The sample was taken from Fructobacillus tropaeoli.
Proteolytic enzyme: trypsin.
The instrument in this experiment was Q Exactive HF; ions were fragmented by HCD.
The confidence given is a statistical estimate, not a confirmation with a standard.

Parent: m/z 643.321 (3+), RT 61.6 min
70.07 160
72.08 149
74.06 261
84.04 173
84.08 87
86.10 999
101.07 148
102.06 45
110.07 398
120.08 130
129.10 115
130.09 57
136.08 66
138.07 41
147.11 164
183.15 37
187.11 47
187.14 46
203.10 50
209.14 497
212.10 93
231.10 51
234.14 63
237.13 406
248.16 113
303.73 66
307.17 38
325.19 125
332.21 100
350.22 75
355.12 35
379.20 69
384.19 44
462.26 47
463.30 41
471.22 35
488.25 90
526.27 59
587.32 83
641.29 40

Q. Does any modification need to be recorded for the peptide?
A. None.

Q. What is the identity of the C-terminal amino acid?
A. Lysine, symbol K.

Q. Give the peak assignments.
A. 70.07 Imm-P; 72.08 Imm-V; 74.06 y(1)²⁺; 84.04 Imm-E-H2O; 84.08 Imm-K-NH3; 86.10 Imm-L/I; 101.07 Imm-Q; 102.06 Imm-E; 120.08 Imm-F; 129.10 y(1)-H2O; 130.09 y(1)-NH3; 136.08 Imm-Y; 147.11 y(1); 203.10 int. TE-CO; 212.10 b(2); 231.10 int. TE; 248.16 y(2); 307.17 b(3)-H2O; 325.19 b(3); 379.20 y(3); 471.22 b(4)-NH3; 488.25 b(4); 526.27 y(4); 587.32 b(5); 641.29 y(5)

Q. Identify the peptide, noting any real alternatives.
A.
1. NPIYVQTLTEQDFMTK (99%)

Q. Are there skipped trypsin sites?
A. No.